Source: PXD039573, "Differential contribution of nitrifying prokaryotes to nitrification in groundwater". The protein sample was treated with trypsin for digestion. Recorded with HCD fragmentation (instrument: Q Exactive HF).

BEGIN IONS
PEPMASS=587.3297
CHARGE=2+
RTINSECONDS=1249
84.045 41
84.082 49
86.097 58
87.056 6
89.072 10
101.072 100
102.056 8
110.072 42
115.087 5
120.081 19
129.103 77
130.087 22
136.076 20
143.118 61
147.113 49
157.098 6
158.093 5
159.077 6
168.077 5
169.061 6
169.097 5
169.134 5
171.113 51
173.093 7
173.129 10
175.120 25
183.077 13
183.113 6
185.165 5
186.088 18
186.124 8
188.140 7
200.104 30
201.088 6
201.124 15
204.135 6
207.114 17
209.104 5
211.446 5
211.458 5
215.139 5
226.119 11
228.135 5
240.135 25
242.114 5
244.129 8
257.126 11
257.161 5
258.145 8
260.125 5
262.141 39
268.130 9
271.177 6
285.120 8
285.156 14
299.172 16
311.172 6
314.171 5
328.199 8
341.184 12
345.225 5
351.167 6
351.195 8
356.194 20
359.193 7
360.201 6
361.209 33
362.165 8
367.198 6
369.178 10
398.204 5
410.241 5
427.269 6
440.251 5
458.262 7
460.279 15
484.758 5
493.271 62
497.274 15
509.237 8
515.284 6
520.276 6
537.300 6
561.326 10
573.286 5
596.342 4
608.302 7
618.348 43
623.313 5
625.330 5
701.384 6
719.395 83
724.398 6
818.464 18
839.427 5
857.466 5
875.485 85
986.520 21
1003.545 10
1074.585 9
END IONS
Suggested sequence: VAQGVTGTVVDK
Conf.: 0.99
Other candidates: none in contention
Chemical formula: C50H88N14O18
Precursor mass error: +4.0 ppm
Intensity explained: 69%
Cleavages seen: 11 of 11
Peak annotations:
  147.11 y1
  262.14 y2
  361.21 y3
  460.28 y4
  561.33 y5
  618.35 y6
  719.40 y7
  360.20 y7(2+)
  818.46 y8
  875.49 y9
  1003.55 y10
  1074.59 y11
  171.11 b2
  299.17 b3
  356.19 b4
  129.10 y1-H2O
  130.09 y1-NH3
  244.13 y2-H2O
  701.38 y7-H2O
  351.20 y7-H2O(2+)
  986.52 y10-NH3
  493.27 y10-H2O(2+)
  143.12 a2
  271.18 a3
  328.20 a4
  157.10 internal-GV
  158.09 internal-QG-CO
  159.08 internal-TG
  173.13 internal-VT-CO
  183.11 internal-VT-H2O
  186.09 internal-QG
  200.10 internal-AQ
  201.12 internal-VT
  240.14 internal-GVT-H2O
  242.11 internal-TGT-H2O
  257.13 internal-AQG
  258.15 internal-GVT
  260.13 internal-TGT
  285.16 internal-QGV
  314.17 internal-VVD
  359.19 internal-VTGT
  84.05 Q-NH3 immonium
  84.08 K-NH3 immonium
  101.07 Q immonium